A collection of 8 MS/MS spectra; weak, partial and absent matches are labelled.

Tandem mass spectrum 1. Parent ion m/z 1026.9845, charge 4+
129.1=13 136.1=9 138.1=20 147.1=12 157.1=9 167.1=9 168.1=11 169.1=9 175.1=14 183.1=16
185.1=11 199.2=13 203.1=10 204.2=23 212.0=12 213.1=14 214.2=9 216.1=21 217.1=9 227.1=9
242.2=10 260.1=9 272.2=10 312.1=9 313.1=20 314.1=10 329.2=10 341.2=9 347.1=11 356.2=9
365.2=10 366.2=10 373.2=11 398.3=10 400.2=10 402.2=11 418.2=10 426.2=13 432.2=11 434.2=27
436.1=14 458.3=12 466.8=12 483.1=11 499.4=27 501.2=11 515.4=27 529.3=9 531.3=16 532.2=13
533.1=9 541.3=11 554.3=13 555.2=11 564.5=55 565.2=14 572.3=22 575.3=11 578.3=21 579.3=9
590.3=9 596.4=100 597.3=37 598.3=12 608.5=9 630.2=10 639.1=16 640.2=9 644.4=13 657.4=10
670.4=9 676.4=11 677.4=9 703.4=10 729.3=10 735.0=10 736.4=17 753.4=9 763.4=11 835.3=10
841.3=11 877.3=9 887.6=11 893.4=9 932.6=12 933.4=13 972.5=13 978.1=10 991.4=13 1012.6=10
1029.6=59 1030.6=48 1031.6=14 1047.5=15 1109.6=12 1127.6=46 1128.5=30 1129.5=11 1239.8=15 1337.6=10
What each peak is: no ion series assigned
Potential peptides: no confident match

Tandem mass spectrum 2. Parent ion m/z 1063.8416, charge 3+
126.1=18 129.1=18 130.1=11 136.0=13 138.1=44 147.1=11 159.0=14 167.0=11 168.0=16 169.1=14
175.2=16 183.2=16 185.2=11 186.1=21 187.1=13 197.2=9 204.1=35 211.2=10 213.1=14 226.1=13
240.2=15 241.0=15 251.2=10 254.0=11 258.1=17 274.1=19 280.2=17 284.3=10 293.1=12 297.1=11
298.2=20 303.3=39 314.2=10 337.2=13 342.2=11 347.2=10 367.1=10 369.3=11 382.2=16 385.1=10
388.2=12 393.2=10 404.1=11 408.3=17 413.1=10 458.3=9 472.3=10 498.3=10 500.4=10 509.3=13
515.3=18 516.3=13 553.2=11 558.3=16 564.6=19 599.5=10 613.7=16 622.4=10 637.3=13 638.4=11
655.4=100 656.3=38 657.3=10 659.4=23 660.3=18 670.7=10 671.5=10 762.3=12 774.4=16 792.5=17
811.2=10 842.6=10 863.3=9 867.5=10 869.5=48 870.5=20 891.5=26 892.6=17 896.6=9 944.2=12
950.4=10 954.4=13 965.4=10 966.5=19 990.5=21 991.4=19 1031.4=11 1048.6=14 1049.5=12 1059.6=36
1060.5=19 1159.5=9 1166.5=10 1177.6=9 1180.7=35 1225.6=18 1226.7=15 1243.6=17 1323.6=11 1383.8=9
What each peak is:
- 147.1: y1 +K
- 558.3: y6
- 655.4: y7 +P
- 792.5: y8 +H
- 1048.6: y11 +GAQ
- 1177.6: y12 +E
- 293.1: b2 +YE
- 762.3: b6
- 891.5: b7 +E
- 990.5: b8 +V
- 1059.6: b9-H3PO4
- 1243.6: b11-H3PO4
- 1323.6: b11-H2O
- 622.4: b11-H3PO4²⁺
- 136.0: Y immonium
- 656.3: y7 iso1
- 892.6: b7 iso1
- 1049.5: y11 iso1
- 1060.5: b9-H3PO4 iso1
Potential peptides: {"YEALREEVS(ph)PSPLSSSTVEGAQHPPAAATK": "45%", "YEALREEVSPS(ph)PLSSSTVEGAQHPPAAATK": "45%"}
Too few site-determining ions to place the modification firmly.

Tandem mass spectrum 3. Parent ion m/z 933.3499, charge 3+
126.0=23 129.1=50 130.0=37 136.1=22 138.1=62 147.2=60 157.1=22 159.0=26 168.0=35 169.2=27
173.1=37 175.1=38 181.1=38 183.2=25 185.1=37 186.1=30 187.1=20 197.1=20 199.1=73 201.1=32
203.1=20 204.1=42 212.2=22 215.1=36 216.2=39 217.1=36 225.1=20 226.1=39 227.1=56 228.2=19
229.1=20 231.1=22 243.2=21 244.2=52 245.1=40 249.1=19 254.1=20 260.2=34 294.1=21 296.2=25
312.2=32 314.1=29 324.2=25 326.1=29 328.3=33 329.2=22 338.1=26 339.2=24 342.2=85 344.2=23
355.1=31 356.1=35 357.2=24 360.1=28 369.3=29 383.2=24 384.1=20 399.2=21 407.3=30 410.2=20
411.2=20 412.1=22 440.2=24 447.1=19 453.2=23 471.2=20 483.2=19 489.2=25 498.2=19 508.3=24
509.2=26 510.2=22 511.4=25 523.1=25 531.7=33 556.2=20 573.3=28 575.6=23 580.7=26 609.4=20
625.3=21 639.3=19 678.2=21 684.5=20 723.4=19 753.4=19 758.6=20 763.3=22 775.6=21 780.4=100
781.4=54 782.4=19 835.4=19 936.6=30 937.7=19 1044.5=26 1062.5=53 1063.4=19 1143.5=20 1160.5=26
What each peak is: no ion series assigned
Potential peptides: no peptide assigned

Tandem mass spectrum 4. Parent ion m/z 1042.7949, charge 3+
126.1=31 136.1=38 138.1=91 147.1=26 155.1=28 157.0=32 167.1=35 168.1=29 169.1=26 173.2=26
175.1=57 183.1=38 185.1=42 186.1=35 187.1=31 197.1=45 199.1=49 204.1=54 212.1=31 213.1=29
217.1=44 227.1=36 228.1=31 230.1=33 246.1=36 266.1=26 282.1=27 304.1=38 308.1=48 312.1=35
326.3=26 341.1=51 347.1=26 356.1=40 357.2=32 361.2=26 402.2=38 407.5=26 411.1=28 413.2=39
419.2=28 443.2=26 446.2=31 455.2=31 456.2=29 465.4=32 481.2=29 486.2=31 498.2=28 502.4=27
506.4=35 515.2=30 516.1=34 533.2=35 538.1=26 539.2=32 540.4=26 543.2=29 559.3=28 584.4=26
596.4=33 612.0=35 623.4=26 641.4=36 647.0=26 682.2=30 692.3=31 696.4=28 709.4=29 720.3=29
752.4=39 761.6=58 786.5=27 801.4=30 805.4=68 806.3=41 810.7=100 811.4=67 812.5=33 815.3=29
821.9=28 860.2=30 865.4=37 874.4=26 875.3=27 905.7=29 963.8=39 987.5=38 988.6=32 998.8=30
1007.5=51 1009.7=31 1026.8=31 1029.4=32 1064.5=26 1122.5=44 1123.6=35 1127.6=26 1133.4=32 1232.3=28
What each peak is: no ion series assigned
Potential peptides: unidentified

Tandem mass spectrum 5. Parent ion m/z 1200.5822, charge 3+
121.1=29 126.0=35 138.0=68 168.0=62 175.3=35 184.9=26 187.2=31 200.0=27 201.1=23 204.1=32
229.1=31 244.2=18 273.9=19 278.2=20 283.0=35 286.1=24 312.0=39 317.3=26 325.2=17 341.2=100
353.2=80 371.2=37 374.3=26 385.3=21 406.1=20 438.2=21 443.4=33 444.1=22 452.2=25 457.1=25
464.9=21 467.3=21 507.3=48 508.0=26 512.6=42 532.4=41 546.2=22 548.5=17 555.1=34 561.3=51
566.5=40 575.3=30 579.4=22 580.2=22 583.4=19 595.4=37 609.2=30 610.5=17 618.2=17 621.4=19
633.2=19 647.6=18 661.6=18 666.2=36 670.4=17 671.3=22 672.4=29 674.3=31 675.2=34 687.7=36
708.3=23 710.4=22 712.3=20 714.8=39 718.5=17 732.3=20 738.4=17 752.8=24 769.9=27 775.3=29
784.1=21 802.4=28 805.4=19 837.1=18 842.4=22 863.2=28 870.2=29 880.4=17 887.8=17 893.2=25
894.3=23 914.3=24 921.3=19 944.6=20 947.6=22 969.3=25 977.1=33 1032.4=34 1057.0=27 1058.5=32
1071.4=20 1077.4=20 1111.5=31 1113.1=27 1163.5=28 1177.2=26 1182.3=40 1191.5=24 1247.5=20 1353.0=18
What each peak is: no ion series assigned
Potential peptides: unassigned

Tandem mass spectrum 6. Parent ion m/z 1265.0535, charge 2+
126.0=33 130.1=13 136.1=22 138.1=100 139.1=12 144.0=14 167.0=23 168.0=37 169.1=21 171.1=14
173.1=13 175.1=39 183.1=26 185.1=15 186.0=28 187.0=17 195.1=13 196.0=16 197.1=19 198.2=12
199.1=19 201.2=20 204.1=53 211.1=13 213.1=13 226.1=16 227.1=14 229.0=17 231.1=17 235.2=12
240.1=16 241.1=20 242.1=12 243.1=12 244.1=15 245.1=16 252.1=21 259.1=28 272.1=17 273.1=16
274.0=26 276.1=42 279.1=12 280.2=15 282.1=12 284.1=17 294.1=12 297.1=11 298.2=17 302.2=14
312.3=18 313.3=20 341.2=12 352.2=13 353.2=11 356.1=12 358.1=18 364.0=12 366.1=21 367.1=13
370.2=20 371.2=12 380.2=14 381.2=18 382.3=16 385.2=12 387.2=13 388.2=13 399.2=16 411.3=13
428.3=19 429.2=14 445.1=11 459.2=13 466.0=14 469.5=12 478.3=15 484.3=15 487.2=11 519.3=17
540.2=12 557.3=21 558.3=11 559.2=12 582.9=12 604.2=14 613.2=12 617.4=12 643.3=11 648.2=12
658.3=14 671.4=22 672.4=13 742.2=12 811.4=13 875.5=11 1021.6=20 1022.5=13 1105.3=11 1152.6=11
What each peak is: no ion series assigned
Potential peptides: no reliable match

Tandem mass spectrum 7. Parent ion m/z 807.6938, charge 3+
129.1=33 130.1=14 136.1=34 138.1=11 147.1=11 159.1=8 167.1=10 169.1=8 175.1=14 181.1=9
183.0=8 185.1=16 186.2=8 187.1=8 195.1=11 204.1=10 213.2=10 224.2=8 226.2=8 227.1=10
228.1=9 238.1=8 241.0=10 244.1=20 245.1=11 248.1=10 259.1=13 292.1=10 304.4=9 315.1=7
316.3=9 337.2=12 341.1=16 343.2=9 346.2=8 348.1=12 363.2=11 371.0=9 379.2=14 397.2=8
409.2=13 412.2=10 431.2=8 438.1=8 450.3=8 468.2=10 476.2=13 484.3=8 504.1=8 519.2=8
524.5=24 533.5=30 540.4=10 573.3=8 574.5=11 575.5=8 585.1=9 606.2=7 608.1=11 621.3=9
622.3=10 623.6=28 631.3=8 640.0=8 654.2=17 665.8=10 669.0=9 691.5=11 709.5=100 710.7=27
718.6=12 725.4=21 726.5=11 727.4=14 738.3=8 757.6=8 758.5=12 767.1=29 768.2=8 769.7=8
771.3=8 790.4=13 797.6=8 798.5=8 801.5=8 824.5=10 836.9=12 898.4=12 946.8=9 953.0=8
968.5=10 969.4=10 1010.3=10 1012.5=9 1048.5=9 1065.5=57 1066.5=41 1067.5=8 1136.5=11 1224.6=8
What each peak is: no ion series assigned
Potential peptides: unidentified

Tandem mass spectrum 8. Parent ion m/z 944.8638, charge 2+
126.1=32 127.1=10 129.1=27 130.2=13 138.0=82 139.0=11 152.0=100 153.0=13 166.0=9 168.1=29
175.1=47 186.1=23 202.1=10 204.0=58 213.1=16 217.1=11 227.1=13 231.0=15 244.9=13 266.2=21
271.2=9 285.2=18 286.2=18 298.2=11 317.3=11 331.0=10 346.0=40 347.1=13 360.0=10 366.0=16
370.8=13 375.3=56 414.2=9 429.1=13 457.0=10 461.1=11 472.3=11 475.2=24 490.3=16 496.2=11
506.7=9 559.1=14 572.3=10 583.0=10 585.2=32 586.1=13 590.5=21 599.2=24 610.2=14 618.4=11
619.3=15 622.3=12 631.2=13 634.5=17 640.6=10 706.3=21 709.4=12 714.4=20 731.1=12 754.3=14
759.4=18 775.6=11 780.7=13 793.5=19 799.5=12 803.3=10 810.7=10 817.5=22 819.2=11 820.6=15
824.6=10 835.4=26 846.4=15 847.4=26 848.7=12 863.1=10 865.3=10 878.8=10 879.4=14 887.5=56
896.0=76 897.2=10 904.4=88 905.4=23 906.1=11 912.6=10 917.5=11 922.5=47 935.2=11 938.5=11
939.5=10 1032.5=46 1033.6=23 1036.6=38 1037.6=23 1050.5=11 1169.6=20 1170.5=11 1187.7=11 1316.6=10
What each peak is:
- 175.1: y1 +R
- 375.3: y3 +SI
- 490.3: y4 +D
- 619.3: y5 +E
- 706.3: y6 +S
- 835.4: y7 +E
- 634.5: y10²⁺ +HKS(ph)
- 231.0: b2 +DD
- 346.0: b3 +D
- 475.2: b4 +E
- 622.3: b5 +F
- 759.4: b6 +H
- 271.2: y2-NH3
- 472.3: y4-H2O
- 904.4: y8-H3PO4
- 1032.5: y9-H3PO4
- 1169.6: y10-H3PO4
- 1316.6: y11-H3PO4
- 213.1: b2-H2O
- 887.5: y14²⁺ or b7
- 896.0: precursor-H3PO4²⁺
- 905.4: y8-H3PO4 iso1
- 1033.6: y9-H3PO4 iso1
- 1170.5: y10-H3PO4 iso1
Potential peptides: {"DDDEFHKS(ph)ESEDSIR": "95%"}

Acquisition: Sample: Mus musculus. Instrument used: Orbitrap Fusion Lumos. Low-resolution MS/MS; allow 0.5 m/z on fragment masses.